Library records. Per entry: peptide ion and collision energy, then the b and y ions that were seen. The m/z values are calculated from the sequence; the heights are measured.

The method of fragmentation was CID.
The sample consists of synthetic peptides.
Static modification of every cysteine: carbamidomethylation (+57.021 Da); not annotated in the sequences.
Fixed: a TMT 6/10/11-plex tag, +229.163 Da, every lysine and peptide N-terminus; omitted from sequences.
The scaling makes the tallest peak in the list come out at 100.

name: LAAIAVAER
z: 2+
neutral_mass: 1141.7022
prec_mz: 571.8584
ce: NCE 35
peaks:
  175.119: 19  # y1
  273.156: 3  # y5^2
  304.162: 2  # y2
  329.698: 2  # y6^2
  343.254: 39  # b1
  365.216: 2  # y7^2
  375.199: 5  # y3
  400.735: 7  # y8^2
  414.291: 31  # b2
  474.267: 9  # y4
  485.328: 49  # b3
  545.304: 100  # y5
  598.413: 30  # b4
  658.388: 19  # y6
  669.450: 52  # b5
  729.425: 34  # y7
  768.518: 54  # b6
  800.462: 75  # y8
  839.555: 34  # b7
  968.598: 43  # b8

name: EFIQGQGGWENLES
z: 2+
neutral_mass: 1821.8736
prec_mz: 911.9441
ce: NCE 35
peaks:
  348.177: 4  # y3
  359.213: 11  # b1
  462.219: 11  # y4
  506.281: 19  # b2
  591.262: 15  # y5
  619.365: 78  # b3
  747.424: 89  # b4
  777.341: 11  # y6
  804.445: 19  # b5
  834.363: 11  # y7
  891.384: 59  # y8
  932.504: 100  # b6
  989.525: 15  # b7
  1019.443: 7  # y9
  1046.547: 22  # b8
  1076.464: 48  # y10
  1204.523: 37  # y11
  1232.626: 44  # b9
  1317.607: 7  # y12
  1361.669: 44  # b10
  1464.675: 7  # y13
  1475.712: 11  # b11
  1588.796: 11  # b12

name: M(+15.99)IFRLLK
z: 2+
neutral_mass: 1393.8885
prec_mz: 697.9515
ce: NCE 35
peaks:
  376.276: 100  # y1
  377.206: 39  # b1
  379.776: 5  # y4^2
  397.233: 3  # b4^2
  453.310: 11  # y5^2
  489.360: 32  # y2
  490.290: 56  # b2
  509.852: 28  # y6^2
  602.444: 63  # y3
  637.358: 17  # b3
  758.545: 16  # y4
  793.459: 34  # b4
  905.613: 63  # y5
  906.543: 47  # b5
  1018.697: 39  # y6
  1019.627: 77  # b6

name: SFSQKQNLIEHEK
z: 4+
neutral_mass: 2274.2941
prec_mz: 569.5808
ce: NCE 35
peaks:
  317.202: 1  # b1
  321.692: 41  # y3^2
  376.276: 36  # y1
  386.214: 7  # y4^2
  442.756: 7  # y5^2
  499.298: 4  # y6^2
  505.318: 60  # y2
  518.813: 29  # b5^2
  551.303: 58  # b3
  556.319: 4  # y7^2
  575.674: 2  # y10^3
  582.843: 18  # b6^2
  591.002: 28  # b11^3
  604.684: 1  # y11^3
  634.016: 38  # b12^3
  639.864: 39  # b7^2
  642.377: 38  # y3
  653.707: 3  # y12^3
  679.361: 1  # b4
  696.406: 100  # b8^2
  752.948: 65  # b9^2
  771.420: 28  # y4
  817.469: 54  # b10^2
  884.504: 5  # y5
  885.999: 3  # b11^2
  980.057: 1  # y12^2

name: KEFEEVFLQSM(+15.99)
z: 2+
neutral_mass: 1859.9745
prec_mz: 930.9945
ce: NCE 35
peaks:
  381.144: 3  # y3
  494.228: 4  # y4
  561.316: 16  # b5^2
  587.428: 2  # b1
  610.850: 31  # b6^2
  641.296: 4  # y5
  684.384: 68  # b7^2
  716.471: 4  # b2
  740.926: 51  # b8^2
  804.956: 100  # b9^2
  848.472: 34  # b10^2
  863.539: 3  # b3
  992.582: 7  # b4
  1121.624: 13  # b5
  1220.693: 30  # b6
  1367.761: 25  # b7
  1480.845: 26  # b8
  1608.904: 7  # b9

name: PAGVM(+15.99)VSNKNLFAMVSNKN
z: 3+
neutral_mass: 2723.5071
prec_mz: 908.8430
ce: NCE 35
peaks:
  398.260: 1  # b2
  455.282: 1  # b3
  554.350: 2  # b4
  691.394: 4  # y4
  736.918: 3  # b10^2
  790.462: 3  # y5
  793.460: 5  # b11^2
  800.454: 1  # b6
  866.995: 3  # b12^2
  887.486: 100  # b7
  921.503: 2  # y6
  963.038: 2  # y13^2
  968.033: 2  # b14^2
  992.540: 5  # y7
  1012.572: 2  # y14^2
  1017.568: 5  # b15^2
  1061.084: 1  # b16^2
  1086.089: 2  # y15^2
  1139.608: 3  # y8
  1164.134: 2  # y17^2
  1199.653: 3  # y18^2
  1252.692: 7  # y9

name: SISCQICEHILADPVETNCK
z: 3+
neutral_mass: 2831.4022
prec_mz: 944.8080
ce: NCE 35
peaks:
  317.202: 1  # b1
  376.276: 13  # y1
  430.286: 3  # b2
  490.258: 2  # y6^2
  517.318: 3  # b3
  536.306: 3  # y2
  538.784: 3  # y7^2
  596.297: 2  # y8^2
  631.816: 1  # y9^2
  650.349: 6  # y3
  672.816: 79  # b9^2
  677.349: 3  # b4
  688.358: 3  # y10^2
  729.358: 54  # b10^2
  744.900: 3  # y11^2
  751.397: 10  # y4
  785.900: 46  # b11^2
  805.408: 8  # b5
  813.430: 7  # y12^2
  821.418: 29  # b12^2
  877.951: 2  # y13^2
  878.932: 100  # b13^2
  880.440: 50  # y5
  918.492: 22  # b6
  927.458: 19  # b14^2
  957.966: 1  # y14^2
  976.992: 4  # b15^2
  979.508: 4  # y6
  1014.508: 2  # y15^2
  1041.514: 7  # b16^2
  1076.561: 72  # y7
  1078.522: 30  # b7
  1092.037: 4  # b17^2
  1149.059: 4  # b18^2
  1158.553: 2  # y17^2
  1191.588: 21  # y8
  1202.069: 3  # y18^2
  1207.565: 17  # b8
  1229.074: 2  # b19^2
  1258.611: 2  # y19^2
  1262.625: 15  # y9
  1344.624: 3  # b9
  1375.709: 17  # y10
  1457.708: 2  # b10
  1488.793: 5  # y11
  1756.856: 1  # b13

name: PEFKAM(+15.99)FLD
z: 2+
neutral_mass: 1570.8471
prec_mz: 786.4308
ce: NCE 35
peaks:
  456.266: 26  # b2
  480.800: 20  # b4^2
  516.318: 28  # b5^2
  541.233: 1  # y4
  558.802: 10  # y7^2
  589.836: 27  # b6^2
  603.334: 7  # b3
  612.270: 1  # y5
  663.370: 58  # b7^2
  719.912: 100  # b8^2
  960.592: 6  # b4
  969.528: 5  # y6
  1031.629: 5  # b5
  1116.596: 14  # y7
  1178.664: 2  # b6
  1325.733: 1  # b7